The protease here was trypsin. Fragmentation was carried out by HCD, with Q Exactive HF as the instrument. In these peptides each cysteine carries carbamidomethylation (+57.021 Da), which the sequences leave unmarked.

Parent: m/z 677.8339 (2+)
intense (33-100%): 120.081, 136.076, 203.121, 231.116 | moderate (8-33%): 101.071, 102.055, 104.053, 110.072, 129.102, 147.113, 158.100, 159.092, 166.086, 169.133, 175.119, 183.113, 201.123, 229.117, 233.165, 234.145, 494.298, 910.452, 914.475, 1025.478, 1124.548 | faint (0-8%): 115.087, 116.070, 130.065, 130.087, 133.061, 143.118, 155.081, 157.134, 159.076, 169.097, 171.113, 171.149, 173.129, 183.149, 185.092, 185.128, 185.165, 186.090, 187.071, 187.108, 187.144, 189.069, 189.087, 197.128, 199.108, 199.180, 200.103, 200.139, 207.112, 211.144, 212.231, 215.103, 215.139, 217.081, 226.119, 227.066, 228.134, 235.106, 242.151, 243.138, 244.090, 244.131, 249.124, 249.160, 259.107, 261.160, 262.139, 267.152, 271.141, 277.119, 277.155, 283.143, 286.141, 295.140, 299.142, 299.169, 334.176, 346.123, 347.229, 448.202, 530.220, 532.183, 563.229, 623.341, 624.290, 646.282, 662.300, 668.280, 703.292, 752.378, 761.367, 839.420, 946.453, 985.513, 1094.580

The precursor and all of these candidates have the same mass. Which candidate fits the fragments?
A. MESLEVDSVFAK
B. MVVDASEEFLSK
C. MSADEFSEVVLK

Candidate B.

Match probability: 99%
Annotation: 102.055 [Imm-E], 104.053 [Imm-M], 120.081 [Imm-F], 129.102 [y1-H2O+], 130.087 [y1-NH3+], 147.113 [y1+], 203.121 [a2+], 231.116 [b2+], 234.145 [y2+], 286.141 [internal VDA], 346.123 [internal SEE], 347.229 [y3+], 494.298 [y4+], 623.341 [y5+], 752.378 [y6+], 839.420 [y7+], 910.452 [y8+], 1025.478 [y9+], 1124.548 [y10+]